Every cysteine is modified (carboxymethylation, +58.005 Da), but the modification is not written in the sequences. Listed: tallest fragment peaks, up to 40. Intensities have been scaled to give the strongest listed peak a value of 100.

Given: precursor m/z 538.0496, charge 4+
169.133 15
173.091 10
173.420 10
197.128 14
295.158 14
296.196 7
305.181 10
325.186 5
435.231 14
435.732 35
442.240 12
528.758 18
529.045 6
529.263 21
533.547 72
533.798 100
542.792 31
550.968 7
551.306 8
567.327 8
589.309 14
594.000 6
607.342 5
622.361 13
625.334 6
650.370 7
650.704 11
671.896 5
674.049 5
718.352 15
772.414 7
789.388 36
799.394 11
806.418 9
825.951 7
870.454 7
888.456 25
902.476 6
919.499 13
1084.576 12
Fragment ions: y3 at 305.181, y4 at 442.240, y5 at 589.309, y5 2+ at 295.158, y6 at 718.352, y7 at 789.388, y8 at 888.456, y10 at 1084.576, y10 2+ at 542.792, y15 2+ at 825.951, y15 3+ at 550.968, y18 3+ at 650.370, y19 3+ at 674.049, y8-H2O at 870.454, b8-H2O at 806.418, b9-H2O at 919.499, b12-H2O 2+ at 622.361, b13-H2O 2+ at 671.896, a2 at 173.091, prec-H2O 4+ at 533.547, prec-NH3 4+ at 533.798, int. PV-CO at 169.133, int. PV at 197.128, int. PVV at 296.196, int. PNNLK at 567.327, y15 3+ M+1 at 551.306, y18 3+ M+1 at 650.704
Interpretation: EAGLKPNNLKPVVAEFHGTK (99%)
Intensity explained: 76%
Cleavages seen: 10 of 19
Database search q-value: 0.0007
Organism: Bos taurus
Precursor neutral mass: 2148.169 Da
Order not shown by the fragments: G3-K5, P6-K10, P11-V12, G18-K20

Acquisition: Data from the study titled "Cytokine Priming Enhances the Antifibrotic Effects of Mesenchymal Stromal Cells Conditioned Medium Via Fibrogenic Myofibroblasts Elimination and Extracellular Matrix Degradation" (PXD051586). This sample is of Homo sapiens origin. The sample: strain: adipose-derived mesenchymal stromal cells; material: conditioned medium; treatment: none (resting); extract: proteins retained on 3 kDa filter. Digestion of the proteins employed trypsin. MS used: Orbitrap Fusion.